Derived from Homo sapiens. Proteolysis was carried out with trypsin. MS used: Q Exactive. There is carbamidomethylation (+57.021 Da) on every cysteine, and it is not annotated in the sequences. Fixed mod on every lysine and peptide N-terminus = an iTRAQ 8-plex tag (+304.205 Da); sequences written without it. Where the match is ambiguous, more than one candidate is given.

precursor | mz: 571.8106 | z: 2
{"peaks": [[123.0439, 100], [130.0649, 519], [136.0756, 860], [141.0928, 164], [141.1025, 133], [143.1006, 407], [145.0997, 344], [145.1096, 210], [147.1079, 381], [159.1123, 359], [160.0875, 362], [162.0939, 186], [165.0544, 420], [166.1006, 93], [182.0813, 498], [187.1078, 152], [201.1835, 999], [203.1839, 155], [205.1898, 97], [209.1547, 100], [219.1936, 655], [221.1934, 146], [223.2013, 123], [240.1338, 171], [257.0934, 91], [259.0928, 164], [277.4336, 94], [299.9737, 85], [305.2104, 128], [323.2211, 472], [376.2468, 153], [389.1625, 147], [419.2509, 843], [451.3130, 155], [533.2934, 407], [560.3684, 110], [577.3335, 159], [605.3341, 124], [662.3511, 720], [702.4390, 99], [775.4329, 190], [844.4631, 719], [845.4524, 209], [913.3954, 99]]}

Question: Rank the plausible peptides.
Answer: NWGLSVY
Reliability: 0.95

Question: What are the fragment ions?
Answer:
imm. Y	136.0756
y1	182.0813
cleaved tag	305.2104
b1	419.2509
a2	577.3335
b2	605.3341
b3	662.3511
b4	775.4329
b5-H2O	844.4631
b5-NH3	845.4524

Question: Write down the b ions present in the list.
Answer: b1, b2, b3 and b4.

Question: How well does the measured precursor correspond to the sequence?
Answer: From the calculated m/z, 571.8110, an error of -0.7 ppm follows.